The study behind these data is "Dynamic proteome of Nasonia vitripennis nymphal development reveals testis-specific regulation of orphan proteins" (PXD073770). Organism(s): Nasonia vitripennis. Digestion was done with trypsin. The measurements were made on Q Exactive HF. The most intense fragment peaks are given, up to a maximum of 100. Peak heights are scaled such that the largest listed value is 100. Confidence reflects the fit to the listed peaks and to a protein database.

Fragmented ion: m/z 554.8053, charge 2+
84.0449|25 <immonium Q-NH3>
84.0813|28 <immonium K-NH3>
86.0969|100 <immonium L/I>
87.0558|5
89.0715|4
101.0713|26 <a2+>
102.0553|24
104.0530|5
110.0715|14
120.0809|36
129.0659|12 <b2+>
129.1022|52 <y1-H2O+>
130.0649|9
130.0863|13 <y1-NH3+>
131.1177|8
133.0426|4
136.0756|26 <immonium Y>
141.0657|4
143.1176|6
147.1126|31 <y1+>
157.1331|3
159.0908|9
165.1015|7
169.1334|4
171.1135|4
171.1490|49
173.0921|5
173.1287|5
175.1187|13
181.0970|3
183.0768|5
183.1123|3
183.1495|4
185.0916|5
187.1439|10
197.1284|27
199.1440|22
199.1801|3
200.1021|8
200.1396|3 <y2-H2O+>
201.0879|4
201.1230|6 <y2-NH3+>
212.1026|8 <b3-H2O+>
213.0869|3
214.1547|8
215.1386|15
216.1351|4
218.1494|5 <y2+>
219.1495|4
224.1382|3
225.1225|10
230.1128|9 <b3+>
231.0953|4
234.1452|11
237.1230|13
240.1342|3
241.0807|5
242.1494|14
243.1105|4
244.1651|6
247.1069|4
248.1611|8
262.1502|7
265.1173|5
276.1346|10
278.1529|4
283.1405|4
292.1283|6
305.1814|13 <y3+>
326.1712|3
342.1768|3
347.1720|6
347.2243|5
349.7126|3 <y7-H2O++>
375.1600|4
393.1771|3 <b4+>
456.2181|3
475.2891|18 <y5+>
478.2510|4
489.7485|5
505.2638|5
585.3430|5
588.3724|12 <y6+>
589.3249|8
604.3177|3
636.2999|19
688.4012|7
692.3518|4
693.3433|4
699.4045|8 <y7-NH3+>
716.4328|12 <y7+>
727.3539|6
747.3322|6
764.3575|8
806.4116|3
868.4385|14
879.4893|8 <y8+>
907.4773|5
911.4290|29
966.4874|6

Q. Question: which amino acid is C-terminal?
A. K, lysine.

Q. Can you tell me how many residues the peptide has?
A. 11 residues in total.

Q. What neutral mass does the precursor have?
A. Neutral mass: 1107.596 Da; formula: (m/z − 1.00728) × 2.

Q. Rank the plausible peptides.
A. GATYQIGISAK [0.99]
Looks chimeric with: VVFQMEQTK (2+, m/z 555.28): b2+ 199.14, y2+ 248.16, y4+ 505.26, y5+ 636.30, y6+ 764.36, y7+ 911.43